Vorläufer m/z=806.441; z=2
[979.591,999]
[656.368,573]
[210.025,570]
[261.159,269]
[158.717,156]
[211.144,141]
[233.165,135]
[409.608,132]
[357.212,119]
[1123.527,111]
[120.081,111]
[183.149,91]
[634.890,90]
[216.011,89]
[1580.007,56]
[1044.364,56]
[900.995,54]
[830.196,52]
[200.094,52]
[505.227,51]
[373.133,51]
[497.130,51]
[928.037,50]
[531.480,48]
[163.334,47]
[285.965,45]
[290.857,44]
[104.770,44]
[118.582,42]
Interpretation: FLEDQPIIPELAAR
How sure: 90%
Matched peaks: [(120.08, "F immonium"), (183.15, "int(PI-CO)"), (211.14, "int(PI)"), (233.17, "a2"), (261.16, "b2"), (373.13, "int(EDQ)"), (505.23, "b4"), (656.37, "y6"), (979.59, "y9")]

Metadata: The biological material was derived from Homo sapiens. Sample conditions: strain: HCT116; material: cells; treatment: DSP crosslinking; extract: immunoprecipitation, on-bead tryptic digest. Proteolytic enzyme: trypsin. Measured on Q Exactive Plus. The software merged each recognised isotope cluster into one peak at charge 1.